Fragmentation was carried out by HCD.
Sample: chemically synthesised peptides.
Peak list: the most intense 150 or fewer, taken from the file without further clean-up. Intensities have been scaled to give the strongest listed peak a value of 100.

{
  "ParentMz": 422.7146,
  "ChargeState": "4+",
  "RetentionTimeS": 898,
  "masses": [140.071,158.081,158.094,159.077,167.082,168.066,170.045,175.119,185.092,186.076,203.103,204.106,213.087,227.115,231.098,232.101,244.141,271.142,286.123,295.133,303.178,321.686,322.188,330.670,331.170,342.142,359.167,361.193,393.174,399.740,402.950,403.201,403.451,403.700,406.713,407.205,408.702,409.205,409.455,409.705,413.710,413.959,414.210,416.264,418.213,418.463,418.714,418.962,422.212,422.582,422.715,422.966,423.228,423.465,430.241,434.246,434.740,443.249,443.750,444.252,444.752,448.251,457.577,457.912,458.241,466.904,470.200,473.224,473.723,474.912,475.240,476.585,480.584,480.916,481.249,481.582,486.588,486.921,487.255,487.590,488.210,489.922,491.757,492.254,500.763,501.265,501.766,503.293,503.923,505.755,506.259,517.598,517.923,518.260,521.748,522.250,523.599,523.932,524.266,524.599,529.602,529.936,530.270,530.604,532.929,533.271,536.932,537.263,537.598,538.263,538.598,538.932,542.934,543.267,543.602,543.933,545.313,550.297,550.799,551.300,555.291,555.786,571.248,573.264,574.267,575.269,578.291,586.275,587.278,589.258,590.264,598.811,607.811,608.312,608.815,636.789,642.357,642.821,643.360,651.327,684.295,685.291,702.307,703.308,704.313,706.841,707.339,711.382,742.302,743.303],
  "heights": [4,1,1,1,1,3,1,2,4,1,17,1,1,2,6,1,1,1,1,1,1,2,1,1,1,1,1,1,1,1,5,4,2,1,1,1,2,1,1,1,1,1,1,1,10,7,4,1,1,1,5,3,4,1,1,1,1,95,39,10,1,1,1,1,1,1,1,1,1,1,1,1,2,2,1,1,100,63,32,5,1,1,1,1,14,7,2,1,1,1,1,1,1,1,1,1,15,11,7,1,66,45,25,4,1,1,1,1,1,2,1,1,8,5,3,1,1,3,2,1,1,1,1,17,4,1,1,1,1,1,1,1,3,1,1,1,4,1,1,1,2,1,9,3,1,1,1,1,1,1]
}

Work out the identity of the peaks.
y1+: 175.119
y2+: 303.178
y3+: 416.264
y5+: 642.357
y5++: 321.686
y7++: 443.249
y8++: 500.763
y9++: 550.297
y10++: 607.811
y11+++: 457.577
y12+++: 486.588
y13+++: 529.602
b2+: 231.098
b5+: 589.258
b5++: 295.133
b11++: 636.789
y1-NH3+: 158.094
y7-H2O++: 434.246
y7-NH3++: 434.740
y8-H2O++: 491.757
y10-H2O++: 598.811
b2-H2O+: 213.087
b5-H2O+: 571.248
b7-H2O++: 393.174
a2+: 203.103
p-H2O++++: 418.213
p-NH3++++: 418.463
p++++: 422.715
internal-SR: 244.141
internal-SRD: 359.167
internal-ESRD: 488.210
a2+ 13C: 204.106
b2+ 13C: 232.101
y5++ 13C: 322.188
p-NH3++++ 13C: 418.714
p-NH3++++ 13C2: 418.962
p++++ 13C: 422.966
y7++ 13C: 443.750
y7++ 13C2: 444.252
y7++ 13C3: 444.752
y11+++ 13C: 457.912
y12+++ 13C: 486.921
y12+++ 13C2: 487.255
y12+++ 13C3: 487.590
y8++ 13C: 501.265
y8++ 13C2: 501.766
y13+++ 13C: 529.936
y13+++ 13C2: 530.270
y13+++ 13C3: 530.604
y9++ 13C: 550.799
y9++ 13C2: 551.300
b5+ 13C: 590.264
y10++ 13C: 608.312
y10++ 13C2: 608.815
y5+ 13C: 643.360

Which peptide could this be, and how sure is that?
TESRDVDSRPEIQR
Match probability: 0.99
Also possible: none in contention